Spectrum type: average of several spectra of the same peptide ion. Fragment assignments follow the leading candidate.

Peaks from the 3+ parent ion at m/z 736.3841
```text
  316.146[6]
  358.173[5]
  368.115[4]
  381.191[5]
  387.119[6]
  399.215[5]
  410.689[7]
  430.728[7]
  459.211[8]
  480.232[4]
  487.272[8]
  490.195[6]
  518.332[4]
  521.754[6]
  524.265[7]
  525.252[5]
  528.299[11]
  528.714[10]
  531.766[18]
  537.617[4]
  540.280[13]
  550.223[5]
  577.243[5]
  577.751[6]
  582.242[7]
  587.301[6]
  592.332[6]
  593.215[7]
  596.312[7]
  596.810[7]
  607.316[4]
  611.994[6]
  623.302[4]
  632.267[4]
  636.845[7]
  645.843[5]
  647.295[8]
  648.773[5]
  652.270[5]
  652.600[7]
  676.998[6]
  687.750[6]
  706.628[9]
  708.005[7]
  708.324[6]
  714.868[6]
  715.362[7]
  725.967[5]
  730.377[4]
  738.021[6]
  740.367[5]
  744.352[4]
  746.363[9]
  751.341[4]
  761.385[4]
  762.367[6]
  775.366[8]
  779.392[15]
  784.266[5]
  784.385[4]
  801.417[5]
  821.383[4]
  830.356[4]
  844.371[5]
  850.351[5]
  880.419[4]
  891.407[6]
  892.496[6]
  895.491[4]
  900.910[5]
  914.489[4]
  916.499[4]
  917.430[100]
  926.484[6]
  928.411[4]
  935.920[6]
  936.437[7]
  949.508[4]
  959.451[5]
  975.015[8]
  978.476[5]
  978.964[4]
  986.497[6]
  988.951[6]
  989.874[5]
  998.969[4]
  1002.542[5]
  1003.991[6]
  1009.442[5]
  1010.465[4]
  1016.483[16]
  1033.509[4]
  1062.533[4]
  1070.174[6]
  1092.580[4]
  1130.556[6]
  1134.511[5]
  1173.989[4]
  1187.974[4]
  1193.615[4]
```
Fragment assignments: 480.232 is y4, 410.689 is y7++ +PQD, 917.430 is y8 +P, 459.211 is y8++, 1016.483 is y9 +V, 714.868 is y13++, 358.173 is b4, 623.302 is b7 +PPA, 779.392 is b9 +GV, 577.243 is y5-H2O, 607.316 is y11-NH3++, 784.385 is y15-NH3++, 916.499 is y18-H2O++, 761.385 is b9-H2O, 762.367 is b9-NH3, 959.451 is b11-H2O, 730.377 is prec-H2O+++, 399.215 is int(VPTT), 715.362 is y13++ isotope
Possible identities:
  TAQGPPAGVPTTLVPPQDTTMK, 90%
Modifications: none; Molecular formula: C96H159N25O32S; Backbone bonds with an ion: 7 of 21

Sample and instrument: organism=Zea mays. Frag. method: CID.